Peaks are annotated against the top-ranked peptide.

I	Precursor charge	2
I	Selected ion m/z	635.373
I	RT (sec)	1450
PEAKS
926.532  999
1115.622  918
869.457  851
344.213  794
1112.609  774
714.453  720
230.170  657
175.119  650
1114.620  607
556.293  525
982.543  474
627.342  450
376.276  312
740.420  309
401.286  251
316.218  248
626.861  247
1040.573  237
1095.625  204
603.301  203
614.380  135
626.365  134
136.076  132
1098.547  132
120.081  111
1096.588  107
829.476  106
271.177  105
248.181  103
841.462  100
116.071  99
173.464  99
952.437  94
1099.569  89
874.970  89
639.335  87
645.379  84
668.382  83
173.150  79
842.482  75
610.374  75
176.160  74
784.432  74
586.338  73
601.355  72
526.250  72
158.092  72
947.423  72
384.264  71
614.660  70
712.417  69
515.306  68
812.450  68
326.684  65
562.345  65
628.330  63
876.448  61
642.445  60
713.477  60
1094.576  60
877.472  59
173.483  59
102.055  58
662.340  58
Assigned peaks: 175.119 [y1+ +R] | 401.286 [y3+ +LI] | 714.453 [y6+ +ALE] | 829.476 [y7+ +D] | 926.532 [y8+ +P] | 344.213 [b1+ +[TMT6plex]-N] | 556.293 [b3+ +PD] | 740.420 [b5+ +AL] | 869.457 [b6+ +E] | 982.543 [b7+ +L] | 1095.625 [b8+ +I] | 158.092 [y1-NH3+] | 271.177 [y2-NH3+] | 384.264 [y3-NH3+] | 812.450 [y7-NH3+] | 316.218 [a1+] | 712.417 [a5+] | 841.462 [a6+] | 626.365 [prec-H2O++] | 626.861 [prec-NH3++] | 526.250 [int PDALE] | 639.335 [int PDALEL] | 102.055 [imm. E] | 230.170 [intact tag]
Rank 1: [TMT6plex]-NPDALELIR
Match probability: 0.99
Formula: C53[13C]4H97N14[15N]O17 | Monoisotopic mass: 1268.7291 Da | Bonds covered: 7 of 8 | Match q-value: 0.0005 | Observed mass: 1268.731 Da | Order not shown by the fragments: A4-L5

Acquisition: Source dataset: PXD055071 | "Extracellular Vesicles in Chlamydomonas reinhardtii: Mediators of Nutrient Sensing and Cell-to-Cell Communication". The origin of the sample is Chlamydomonas reinhardtii. Conditions of this sample: material: extracellular vesicles from culture medium. The protease here was trypsin. Instrument: Orbitrap Fusion; fragmentation: HCD.